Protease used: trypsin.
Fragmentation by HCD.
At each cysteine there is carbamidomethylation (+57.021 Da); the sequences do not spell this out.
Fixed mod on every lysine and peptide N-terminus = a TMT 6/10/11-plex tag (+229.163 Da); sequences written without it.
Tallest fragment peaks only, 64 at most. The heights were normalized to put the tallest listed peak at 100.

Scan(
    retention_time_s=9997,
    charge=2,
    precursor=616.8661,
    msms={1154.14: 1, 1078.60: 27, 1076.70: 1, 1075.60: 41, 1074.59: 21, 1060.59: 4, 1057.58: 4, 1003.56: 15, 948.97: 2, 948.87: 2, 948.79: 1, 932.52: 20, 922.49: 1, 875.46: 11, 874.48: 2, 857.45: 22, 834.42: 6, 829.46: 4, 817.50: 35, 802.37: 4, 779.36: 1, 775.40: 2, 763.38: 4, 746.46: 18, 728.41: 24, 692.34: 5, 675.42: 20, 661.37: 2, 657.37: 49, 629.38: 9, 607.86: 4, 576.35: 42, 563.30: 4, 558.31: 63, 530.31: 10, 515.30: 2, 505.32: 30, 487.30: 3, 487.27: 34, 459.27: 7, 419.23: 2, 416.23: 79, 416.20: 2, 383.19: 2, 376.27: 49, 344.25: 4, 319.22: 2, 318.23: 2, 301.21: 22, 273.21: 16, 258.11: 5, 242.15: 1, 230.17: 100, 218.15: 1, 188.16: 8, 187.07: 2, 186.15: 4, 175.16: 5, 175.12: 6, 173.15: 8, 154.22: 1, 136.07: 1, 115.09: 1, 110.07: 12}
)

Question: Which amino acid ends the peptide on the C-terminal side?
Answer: Lysine, i.e. K.

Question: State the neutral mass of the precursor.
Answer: By the relation M = (m/z − 1.00728) × 2, M is 1231.718 Da.

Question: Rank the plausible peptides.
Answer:
1) ADAAVAEK (prob. 0.99)

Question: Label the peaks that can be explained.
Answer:
y1: 376.27
y2: 505.32
y3: 576.35
y4: 675.42
y5: 746.46
y6: 817.50
y7: 932.52
b1: 301.21
b2: 416.23
b3: 487.27
b4: 558.31
b5: 657.37
b6: 728.41
b7: 857.45
y2-H2O: 487.30
a1: 273.21
a3: 459.27
a4: 530.31
a5: 629.38
a7: 829.46
parent-H2O++: 607.86
int DA: 187.07
int AAV: 242.15
int DAA: 258.11
intact tag: 230.17

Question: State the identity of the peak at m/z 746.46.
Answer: m/z 746.46 is y5: the last 5 residues (AVAEK), charge 1+.

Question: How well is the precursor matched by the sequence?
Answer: The calculated m/z comes out at 616.8662, for an error of -0.1 ppm.

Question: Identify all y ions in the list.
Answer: y1, y2, y3, y4, y5, y6 and y7.

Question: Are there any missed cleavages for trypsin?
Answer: No.